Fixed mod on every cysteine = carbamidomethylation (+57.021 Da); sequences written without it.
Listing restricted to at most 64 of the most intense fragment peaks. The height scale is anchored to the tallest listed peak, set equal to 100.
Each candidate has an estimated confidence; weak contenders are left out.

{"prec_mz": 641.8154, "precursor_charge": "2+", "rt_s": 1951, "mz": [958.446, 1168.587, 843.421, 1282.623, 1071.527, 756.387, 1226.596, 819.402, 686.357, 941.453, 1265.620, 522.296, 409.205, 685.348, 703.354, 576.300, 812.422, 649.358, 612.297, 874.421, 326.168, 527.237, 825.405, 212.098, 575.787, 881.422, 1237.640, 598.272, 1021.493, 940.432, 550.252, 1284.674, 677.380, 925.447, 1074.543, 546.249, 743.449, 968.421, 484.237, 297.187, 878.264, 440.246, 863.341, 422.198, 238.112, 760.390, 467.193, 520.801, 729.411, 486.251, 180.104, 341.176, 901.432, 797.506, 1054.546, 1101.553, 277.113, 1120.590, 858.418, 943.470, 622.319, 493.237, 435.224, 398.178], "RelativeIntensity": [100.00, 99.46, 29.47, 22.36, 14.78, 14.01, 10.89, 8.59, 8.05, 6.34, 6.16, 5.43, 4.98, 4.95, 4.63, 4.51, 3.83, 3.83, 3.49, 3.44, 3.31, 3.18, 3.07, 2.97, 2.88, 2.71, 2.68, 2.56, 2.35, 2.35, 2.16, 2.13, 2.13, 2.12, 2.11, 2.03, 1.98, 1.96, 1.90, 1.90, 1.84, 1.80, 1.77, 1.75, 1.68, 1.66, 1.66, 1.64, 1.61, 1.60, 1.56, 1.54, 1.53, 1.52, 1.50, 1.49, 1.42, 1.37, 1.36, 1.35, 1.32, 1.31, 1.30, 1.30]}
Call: GGPLDSAYLFDK
Confidence: 99%
Chemical formula: C59H87N13O19; Theoretical neutral mass: 1281.6241 Da; Mass error: -6.1 ppm; Matched intensity: 73%; Precursor neutral mass: 1281.616 Da; Residues the ladder does not order: D11-K12
Marked peaks:
- b3, 212.098
- int PLD, 326.168
- y3, 409.205
- b5-H2O, 422.198
- int SAYL, 435.224
- int PLDSA, 484.237
- y4, 522.296
- b6, 527.237
- y10-H2O++, 575.787
- b7, 598.272
- y5, 685.348
- y6, 756.387
- y7-H2O, 825.405
- y7, 843.421
- b9, 874.421
- y8-H2O, 940.432
- y8, 958.446
- b10, 1021.493
- y9, 1071.527
- y10, 1168.587
- precursor, 1282.623

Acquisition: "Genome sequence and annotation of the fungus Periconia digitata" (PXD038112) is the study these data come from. Organism of origin: Periconia digitata. Recorded for this sample: strain: Y3 (CNCM I-4278); material: mycelium. Digestion enzyme: trypsin. The data come from timsTOF Pro.